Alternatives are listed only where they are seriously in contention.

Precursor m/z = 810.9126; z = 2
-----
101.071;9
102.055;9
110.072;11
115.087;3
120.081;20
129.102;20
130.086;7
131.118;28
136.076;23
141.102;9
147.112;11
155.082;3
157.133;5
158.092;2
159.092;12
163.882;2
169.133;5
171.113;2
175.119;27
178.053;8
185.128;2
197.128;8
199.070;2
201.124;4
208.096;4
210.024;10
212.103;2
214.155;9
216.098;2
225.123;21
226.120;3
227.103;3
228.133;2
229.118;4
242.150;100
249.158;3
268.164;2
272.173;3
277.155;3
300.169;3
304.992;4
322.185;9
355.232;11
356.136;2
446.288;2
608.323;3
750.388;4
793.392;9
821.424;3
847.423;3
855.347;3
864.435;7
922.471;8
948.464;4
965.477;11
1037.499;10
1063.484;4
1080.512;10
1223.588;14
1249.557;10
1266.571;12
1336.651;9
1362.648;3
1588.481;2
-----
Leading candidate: LQIWDTAGQ(deam)ERFR (0.60); or LQLWDTAGQ(deam)ERFR (0.25); or IQLWDTAGQ(deam)ERFR (0.15)
Mass alone cannot separate the I and L versions.
Fragment matches for the leading candidate: [(242.15, "b2"), (175.12, "y1"), (225.12, "b2-NH3"), (120.08, "F immonium"), (159.09, "W immonium"), (1266.57, "y10"), (965.48, "y8"), (355.23, "b3"), (1080.51, "y9"), (1249.56, "y10-NH3"), (793.39, "y6"), (214.16, "a2"), (102.06, "E immonium"), (322.19, "y2"), (101.07, "Q immonium"), (864.44, "y7"), (1063.48, "y9-NH3"), (948.46, "y8-NH3"), (272.17, "int(IW-CO)"), (1362.65, "y11-NH3"), (300.17, "int(IW)"), (158.09, "y1-NH3")]

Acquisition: Source organism: Homo sapiens. Conditions of this sample: material: colon tissue; method: LC-MS/MS, Q Exactive HF. Digested with trypsin. Spectra were acquired by HCD fragmentation.